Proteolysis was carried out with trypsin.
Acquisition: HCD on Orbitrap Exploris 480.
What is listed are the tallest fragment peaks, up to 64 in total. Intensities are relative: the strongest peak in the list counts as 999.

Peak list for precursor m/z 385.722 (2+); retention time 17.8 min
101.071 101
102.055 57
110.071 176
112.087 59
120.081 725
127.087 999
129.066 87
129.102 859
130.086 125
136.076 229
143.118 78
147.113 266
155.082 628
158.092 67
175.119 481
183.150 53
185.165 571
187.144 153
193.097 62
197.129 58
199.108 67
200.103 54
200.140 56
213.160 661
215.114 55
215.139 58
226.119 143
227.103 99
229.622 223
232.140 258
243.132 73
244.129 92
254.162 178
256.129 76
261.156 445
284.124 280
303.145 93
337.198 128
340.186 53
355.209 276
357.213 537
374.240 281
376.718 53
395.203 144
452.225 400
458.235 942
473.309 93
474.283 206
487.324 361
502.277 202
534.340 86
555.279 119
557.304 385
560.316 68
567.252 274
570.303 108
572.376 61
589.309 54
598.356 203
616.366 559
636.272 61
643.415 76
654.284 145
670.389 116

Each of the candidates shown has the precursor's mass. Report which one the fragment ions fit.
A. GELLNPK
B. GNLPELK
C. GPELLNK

Answer: C, GPELLNK.

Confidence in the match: very strong, 99%
Fragment assignments: {"immonium E": 102.055, "a2": 127.087, "y1-H2O": 129.102, "y1-NH3": 130.086, "y1": 147.113, "b2": 155.082, "y2-NH3": 244.129, "a3": 256.129, "y2": 261.156, "b3": 284.124, "PEL internal": 340.186, "y6²⁺": 357.213, "y3": 374.240, "precursor-H2O²⁺": 376.718, "y4": 487.324, "y5-H2O": 598.356, "y5": 616.366}